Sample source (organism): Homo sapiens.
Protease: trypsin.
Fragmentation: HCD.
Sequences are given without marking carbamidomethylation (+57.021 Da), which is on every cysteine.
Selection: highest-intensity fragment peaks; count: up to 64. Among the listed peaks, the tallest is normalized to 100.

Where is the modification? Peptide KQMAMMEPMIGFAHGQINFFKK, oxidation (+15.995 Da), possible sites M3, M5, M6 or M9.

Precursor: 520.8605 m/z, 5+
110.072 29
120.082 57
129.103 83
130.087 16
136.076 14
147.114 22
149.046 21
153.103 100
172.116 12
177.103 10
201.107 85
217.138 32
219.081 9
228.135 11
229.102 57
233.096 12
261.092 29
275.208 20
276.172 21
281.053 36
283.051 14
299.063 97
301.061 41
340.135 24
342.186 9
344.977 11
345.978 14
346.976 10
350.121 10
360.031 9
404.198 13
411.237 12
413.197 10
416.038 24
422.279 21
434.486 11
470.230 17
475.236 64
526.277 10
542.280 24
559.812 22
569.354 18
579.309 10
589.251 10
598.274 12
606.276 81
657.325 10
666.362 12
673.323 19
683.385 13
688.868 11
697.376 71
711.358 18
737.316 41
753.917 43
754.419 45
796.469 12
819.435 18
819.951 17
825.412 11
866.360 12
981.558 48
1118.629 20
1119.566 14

Supporting ion data: b3 at 404.198 and b4 at 475.236. Fit: M3, not M5. Judged by b3 at 404.198, b4 at 475.236 and b5 at 606.276, the fit is to M3 and not to M6. The ion evidence from b4 at 475.236, b5 at 606.276 and b6 at 737.316 matches a modified M3 and not a modification on M9. M3 carries the modification: KQM(+15.99)AMMEPMIGFAHGQINFFKK.

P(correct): 0.99
Peaks accounted for:
147.114: y1
275.208: y2
422.279: y3
569.354: y4
683.385: y5
796.469: y6
981.558: y8
559.812: y9^2
697.376: y12^2
753.917: y13^2
819.435: y14^2
404.198: b3
475.236: b4
606.276: b5
737.316: b6
866.360: b7
129.103: y1-H2O
130.087: y1-NH3
666.362: y5-NH3
688.868: y12-NH3^2
411.237: b4-CH4SO
542.280: b5-CH4SO
589.251: b5-NH3
673.323: b6-CH4SO
342.186: int PMI
350.121: int M(+15.99)AM
413.197: int GFAH
110.072: imm(H)
120.082: imm(F)
754.419: y13^2 13C